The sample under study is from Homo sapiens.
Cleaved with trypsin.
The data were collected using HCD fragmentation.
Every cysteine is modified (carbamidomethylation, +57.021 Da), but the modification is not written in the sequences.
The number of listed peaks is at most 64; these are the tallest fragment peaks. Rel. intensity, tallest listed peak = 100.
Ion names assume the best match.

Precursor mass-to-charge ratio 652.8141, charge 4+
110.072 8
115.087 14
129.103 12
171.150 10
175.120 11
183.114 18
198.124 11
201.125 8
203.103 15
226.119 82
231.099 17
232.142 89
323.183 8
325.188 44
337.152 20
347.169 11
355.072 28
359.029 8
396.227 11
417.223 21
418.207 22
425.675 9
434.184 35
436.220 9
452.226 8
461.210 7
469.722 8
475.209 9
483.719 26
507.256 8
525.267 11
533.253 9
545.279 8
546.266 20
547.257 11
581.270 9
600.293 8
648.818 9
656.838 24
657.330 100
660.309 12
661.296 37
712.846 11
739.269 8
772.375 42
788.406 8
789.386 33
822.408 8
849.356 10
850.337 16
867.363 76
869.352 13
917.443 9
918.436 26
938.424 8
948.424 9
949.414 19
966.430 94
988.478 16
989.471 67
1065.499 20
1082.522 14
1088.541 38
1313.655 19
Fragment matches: 175.120 -> y1; 232.142 -> y2; 347.169 -> y3; 418.207 -> y4; 547.257 -> y5; 661.296 -> y6; 789.386 -> y7; 918.436 -> y8; 989.471 -> y9; 1088.541 -> y10; 1313.655 -> y12; 657.330 -> y12²⁺; 772.375 -> y14²⁺; 323.183 -> b3; 452.226 -> b4; 581.270 -> b5; 867.363 -> b8; 434.184 -> b8²⁺; 966.430 -> b9; 483.719 -> b9²⁺; 1065.499 -> b10; 533.253 -> b10²⁺; 600.293 -> y11-NH3²⁺; 648.818 -> y12-NH3²⁺; 712.846 -> y13-H2O²⁺; 849.356 -> b8-H2O; 850.337 -> b8-NH3; 425.675 -> b8-NH3²⁺; 948.424 -> b9-H2O; 949.414 -> b9-NH3; 475.209 -> b9-NH3²⁺; 183.114 -> int VT-H2O; 198.124 -> int PQ-CO; 201.125 -> int VT; 203.103 -> int TE-CO; 226.119 -> int PQ; 231.099 -> int TE; 325.188 -> int PQV; 396.227 -> int PQVA; 525.267 -> int PQVAE; 110.072 -> imm(H)
Peptide call: KGHEENGDVVTEPQVAEKNEAN[Deamidated]GR
Confidence: fairly confident
Mods: deamidation on N22
Elemental formula: C106H170N34O43
Share of listed intensity explained: 79%
From protein: ATP-binding cassette sub-family F member 2 (ABCF2, Q9UG63)
Position in protein: 25-48
Observed mass: 2607.227 Da